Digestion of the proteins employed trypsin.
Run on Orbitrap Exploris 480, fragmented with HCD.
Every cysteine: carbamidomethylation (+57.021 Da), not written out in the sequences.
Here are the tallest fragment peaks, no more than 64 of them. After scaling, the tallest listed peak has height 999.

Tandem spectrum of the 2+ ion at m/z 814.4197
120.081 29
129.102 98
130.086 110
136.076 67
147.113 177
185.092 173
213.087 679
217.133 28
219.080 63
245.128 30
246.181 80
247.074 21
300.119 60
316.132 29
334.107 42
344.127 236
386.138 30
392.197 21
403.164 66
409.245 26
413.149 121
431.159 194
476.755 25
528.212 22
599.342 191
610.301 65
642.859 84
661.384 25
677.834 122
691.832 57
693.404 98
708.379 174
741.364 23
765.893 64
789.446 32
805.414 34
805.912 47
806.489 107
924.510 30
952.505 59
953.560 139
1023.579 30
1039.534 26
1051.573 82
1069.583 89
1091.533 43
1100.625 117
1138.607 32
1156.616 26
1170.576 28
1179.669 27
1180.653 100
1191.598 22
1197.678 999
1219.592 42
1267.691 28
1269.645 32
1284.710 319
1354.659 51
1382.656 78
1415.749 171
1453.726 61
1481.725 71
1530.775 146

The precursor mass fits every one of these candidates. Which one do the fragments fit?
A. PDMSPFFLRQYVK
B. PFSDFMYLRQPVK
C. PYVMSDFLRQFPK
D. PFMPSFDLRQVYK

Candidate A.

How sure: 0.99
Matched peaks: 120.08: immonium F, 129.10: y(1)-H2O, 130.09: y(1)-NH3, 136.08: immonium Y, 147.11: y(1), 185.09: a(2), 213.09: b(2), 217.13: int(PF-CO), 219.08: int(MS), 245.13: int(PF), 246.18: y(2), 247.07: int(DM), 316.13: a(3), 334.11: int(DMS), 344.13: b(3), 392.20: int(PFF), 403.16: a(4), 409.25: y(3), 413.15: b(4)-H2O, 431.16: b(4), 528.21: b(5), 599.34: y(9)²⁺, 610.30: b(10)²⁺, 642.86: y(10)²⁺, 661.38: int(PFFLR), 691.83: b(11)²⁺, 693.40: y(5), 708.38: y(11)²⁺, 741.36: b(12)²⁺, 765.89: y(12)²⁺, 789.45: int(PFFLRQ), 805.41: prec-H2O²⁺, 805.91: prec-NH3²⁺, 806.49: y(6), 953.56: y(7), 1091.53: b(9), 1100.63: y(8), 1180.65: y(9)-NH3, 1191.60: a(10), 1197.68: y(9), 1219.59: b(10), 1267.69: y(10)-NH3, 1284.71: y(10), 1354.66: a(11), 1382.66: b(11), 1415.75: y(11), 1453.73: a(12), 1481.73: b(12), 1530.78: y(12)